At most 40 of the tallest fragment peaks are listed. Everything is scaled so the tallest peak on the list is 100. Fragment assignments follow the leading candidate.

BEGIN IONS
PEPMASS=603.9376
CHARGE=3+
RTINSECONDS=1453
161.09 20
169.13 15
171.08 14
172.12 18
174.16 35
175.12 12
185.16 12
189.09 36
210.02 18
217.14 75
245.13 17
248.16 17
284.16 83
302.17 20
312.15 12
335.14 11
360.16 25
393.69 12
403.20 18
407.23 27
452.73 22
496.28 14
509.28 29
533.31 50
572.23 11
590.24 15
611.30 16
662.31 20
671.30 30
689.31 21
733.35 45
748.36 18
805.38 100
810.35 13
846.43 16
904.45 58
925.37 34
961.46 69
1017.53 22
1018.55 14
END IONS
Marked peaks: 407.23 [y3 +PYK], 810.35 [y6 +NEC[+57.0215]], 925.37 [y7 +D], 590.24 [b5], 689.31 [b6 +V], 393.69 [b7++ +P], 572.23 [b5-H2O], 671.30 [b6-H2O]
Putative IDs: {"SFMHSVPVDNEC[+57.0215]PYK": 0.90}
Molecular formula: C79H116N20O25S2
Matched intensity: 15%
Backbone bonds with an ion: 6 of 14
Precursor neutral mass: 1808.791 Da
Stretches of unproven order: S1-S5, N10-C12, P13-K15
Another precursor seems to contribute: STLVGHDTFTK [z=2] - 189.09 [b2], 248.16 [y2], 302.17 [b3], 496.28 [y4], 748.36 [y6], 805.38 [y7], 904.45 [y8], 1017.53 [y9]

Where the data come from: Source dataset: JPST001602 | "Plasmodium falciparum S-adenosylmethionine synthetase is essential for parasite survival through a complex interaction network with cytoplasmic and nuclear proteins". Conditions of this sample: organism: Plasmodium falciparum; strain: NF54; extract: streptavidin pull-down of biotinylated proteins; method: nanoLC-MS/MS Orbitrap Exploris 480 DDA positive mode. Protease used: trypsin. Fragmentation type: HCD.